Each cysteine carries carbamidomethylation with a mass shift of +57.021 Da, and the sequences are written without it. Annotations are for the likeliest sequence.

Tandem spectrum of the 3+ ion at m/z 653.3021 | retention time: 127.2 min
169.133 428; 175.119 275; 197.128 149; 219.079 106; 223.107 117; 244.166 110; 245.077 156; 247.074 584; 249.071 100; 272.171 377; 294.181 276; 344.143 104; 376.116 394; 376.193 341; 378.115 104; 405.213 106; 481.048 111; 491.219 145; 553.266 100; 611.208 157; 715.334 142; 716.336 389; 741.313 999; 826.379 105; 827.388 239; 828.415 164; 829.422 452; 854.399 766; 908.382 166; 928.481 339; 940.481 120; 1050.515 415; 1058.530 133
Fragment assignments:
ion	m/z
y1	175.119
y3	376.193
y4	491.219
b5	611.208
y6	741.313
y7	854.399
b8	908.382
y9	1050.515
Possible sequences: {"YGDQM[Oxidation]PSLPVLSYDNSR": "90%"}
Modifications: oxidation on M5 | Calculated mass: 1956.8887 Da | Error: -2.2 ppm | Matched intensity: 38% | Bonds covered: 7 of 16 | Protein match: Probable outer membrane protein (PA2760, Q9I083) | Location: 135-151 | Protein's organism: Pseudomonas aeruginosa | Residues the ladder does not order: Y1-M5, P6-L8, P9-V10, S12-Y13, N15-S16

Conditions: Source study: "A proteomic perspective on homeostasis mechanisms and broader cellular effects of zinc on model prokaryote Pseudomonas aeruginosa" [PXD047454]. The material is from Pseudomonas aeruginosa PAO1. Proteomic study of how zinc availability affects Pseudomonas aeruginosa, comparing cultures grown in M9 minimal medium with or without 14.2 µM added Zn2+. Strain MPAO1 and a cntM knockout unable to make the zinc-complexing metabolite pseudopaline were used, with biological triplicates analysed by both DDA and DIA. Sample conditions: material: cells; medium: M9 minimal medium; time: 16 h (mid-log phase). Digestion protease: trypsin. What were the spectra measured on? Q Exactive.